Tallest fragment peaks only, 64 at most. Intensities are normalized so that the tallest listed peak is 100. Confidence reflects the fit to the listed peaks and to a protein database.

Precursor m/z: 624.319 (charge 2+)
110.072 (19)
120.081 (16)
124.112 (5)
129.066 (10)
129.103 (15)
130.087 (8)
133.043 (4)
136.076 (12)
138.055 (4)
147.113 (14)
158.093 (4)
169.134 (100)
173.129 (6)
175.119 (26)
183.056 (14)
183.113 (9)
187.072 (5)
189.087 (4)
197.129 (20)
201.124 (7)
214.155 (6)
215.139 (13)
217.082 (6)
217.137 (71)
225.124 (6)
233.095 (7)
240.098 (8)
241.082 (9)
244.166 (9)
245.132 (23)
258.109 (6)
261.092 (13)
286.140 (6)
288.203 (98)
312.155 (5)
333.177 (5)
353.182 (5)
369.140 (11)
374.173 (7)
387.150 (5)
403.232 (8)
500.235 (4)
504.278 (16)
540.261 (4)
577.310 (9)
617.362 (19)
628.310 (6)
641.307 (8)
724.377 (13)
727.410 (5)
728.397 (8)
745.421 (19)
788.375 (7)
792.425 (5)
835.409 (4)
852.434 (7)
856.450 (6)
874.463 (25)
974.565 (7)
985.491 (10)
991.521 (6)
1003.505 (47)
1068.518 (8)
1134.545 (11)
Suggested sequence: LMEEQLTDLR (high, 99%)
Modifications: none
Chemical formula: C52H90N14O19S
Explained intensity: 56%
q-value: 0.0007
Neutral mass: 1246.623 Da
Residues whose order the peaks leave open: none
Labelled peaks: 175.119 [y1], 288.203 [y2], 403.232 [y3], 504.278 [y4], 617.362 [y5], 745.421 [y6], 874.463 [y7], 1003.505 [y8], 1134.545 [y9], 245.132 [b2], 374.173 [b3], 158.093 [y1-NH3], 727.410 [y6-H2O], 728.397 [y6-NH3], 856.450 [y7-H2O], 985.491 [y8-H2O], 217.137 [a2], 189.087 [TD-CO internal], 197.129 [LT-H2O internal], 215.139 [LT internal], 217.082 [TD internal], 233.095 [ME-CO internal], 240.098 [EQ-H2O internal], 258.109 [EQ internal], 261.092 [ME internal], 369.140 [EEQ-H2O internal], 387.150 [EEQ internal], 500.235 [EEQL internal]

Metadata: The study covers Spodoptera frugiperda and Trichoplusia ni. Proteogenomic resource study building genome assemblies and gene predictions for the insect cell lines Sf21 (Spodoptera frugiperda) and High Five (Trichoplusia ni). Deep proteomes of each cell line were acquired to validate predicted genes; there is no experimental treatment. Sample conditions: strain: Sf21; material: cells; extract: tryptic peptides, high pH reversed-phase prefractionated; method: MaxQuant Andromeda peak list, HCD FTMS. Peptides were produced with trypsin as the protease. Peaks come from MaxQuant's processed lists, in which most multiply charged fragments are given as 1+.